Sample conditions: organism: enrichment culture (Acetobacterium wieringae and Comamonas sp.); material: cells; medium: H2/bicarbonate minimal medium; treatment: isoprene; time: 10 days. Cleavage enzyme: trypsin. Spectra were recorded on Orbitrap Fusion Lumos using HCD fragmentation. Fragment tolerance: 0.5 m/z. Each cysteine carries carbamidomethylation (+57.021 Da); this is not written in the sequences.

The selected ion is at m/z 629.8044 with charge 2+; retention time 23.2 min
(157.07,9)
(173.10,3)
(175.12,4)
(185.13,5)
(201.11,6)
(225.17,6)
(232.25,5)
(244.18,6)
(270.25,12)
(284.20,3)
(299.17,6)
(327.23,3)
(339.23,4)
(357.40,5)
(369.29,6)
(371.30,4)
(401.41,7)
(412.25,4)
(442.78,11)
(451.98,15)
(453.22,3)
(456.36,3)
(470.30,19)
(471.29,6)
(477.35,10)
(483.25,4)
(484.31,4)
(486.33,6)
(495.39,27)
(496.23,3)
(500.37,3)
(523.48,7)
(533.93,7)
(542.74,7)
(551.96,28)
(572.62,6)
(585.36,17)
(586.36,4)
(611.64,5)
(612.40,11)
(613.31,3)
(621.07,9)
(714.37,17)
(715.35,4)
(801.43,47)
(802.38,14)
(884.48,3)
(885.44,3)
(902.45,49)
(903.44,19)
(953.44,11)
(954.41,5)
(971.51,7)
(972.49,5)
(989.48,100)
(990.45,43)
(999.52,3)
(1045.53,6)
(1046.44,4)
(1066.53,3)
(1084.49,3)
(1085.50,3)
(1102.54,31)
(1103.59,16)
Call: GVLSTSEDTHGR
Estimated probability: 99%
Modified residues: none; Molecular formula: C50H83N17O21; Precursor error: -0.6 ppm; Matched intensity: 77%; Bonds covered: 10 of 11; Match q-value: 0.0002; Stretches of unproven order: G1-V2
Peak identities:
175.12 → y1
232.25 → y2
369.29 → y3
470.30 → y4
585.36 → y5
714.37 → y6
801.43 → y7
401.41 → y7++
902.45 → y8
451.98 → y8++
989.48 → y9
495.39 → y9++
1102.54 → y10
551.96 → y10++
157.07 → b2
270.25 → b3
357.40 → b4
1084.49 → b11
884.48 → y8-H2O
885.44 → y8-NH3
442.78 → y8-H2O++
971.51 → y9-H2O
339.23 → b4-H2O
1066.53 → b11-H2O
999.52 → a10
621.07 → prec-H2O++
471.29 → y4 M+1
586.36 → y5 M+1
715.35 → y6 M+1
802.38 → y7 M+1
903.44 → y8 M+1
990.45 → y9 M+1
1103.59 → y10 M+1